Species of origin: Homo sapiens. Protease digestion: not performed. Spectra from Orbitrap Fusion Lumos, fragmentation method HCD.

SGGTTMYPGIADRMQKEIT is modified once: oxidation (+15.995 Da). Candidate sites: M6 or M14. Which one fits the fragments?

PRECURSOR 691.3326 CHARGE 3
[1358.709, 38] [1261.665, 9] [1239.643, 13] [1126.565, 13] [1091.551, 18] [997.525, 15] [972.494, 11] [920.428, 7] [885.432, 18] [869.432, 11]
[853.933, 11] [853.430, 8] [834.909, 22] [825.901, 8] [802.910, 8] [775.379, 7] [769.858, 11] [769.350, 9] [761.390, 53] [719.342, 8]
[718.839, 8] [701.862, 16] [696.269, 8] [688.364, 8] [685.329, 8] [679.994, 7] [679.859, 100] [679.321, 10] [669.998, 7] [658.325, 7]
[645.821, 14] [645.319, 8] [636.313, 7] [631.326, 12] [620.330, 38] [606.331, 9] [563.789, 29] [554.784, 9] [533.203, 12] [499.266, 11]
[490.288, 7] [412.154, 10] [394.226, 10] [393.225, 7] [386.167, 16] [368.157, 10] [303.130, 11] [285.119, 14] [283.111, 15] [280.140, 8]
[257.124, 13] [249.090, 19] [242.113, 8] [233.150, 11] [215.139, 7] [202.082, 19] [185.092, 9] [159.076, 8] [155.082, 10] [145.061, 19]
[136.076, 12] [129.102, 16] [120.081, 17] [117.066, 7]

Ion(s) y12^2 at 679.859, y13^2 at 761.390 and y12 at 1358.709: match for M6, no match for M14. The answer is M6, corresponding to SGGTTM[+15.9949]YPGIADRMQKEIT.

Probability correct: 0.99
What each peak is: y2 +IT (233.150), y4 +KE (490.288), y9 (1091.551), y11 +GI (1261.665), y11^2 (631.326), y12 +P (1358.709), y12^2 (679.859), y13^2 +Y (761.390), y14^2 +M[+15.9949] (834.909), y15^2 +T (885.432), b2 +SG (145.061), b3 +G (202.082), b4 +T (303.130), b17^2 (920.428), y2-H2O (215.139), y14-CH4SO^2 (802.910), y14-H2O^2 (825.901), y15-CH4SO^2 (853.430), b4-H2O (285.119), b5-H2O (386.167), b6-H2O (533.203), b7-H2O (696.269), a2 (117.066), precursor-CH4SO^3 (669.998), precursor-H2O^3 (685.329), int PG (155.082), int GT (159.076), int TM[+15.9949] (249.090), int TM[+15.9949]Y (412.154), Imm-Y (136.076), y15-CH4SO^2 M+1 (853.933)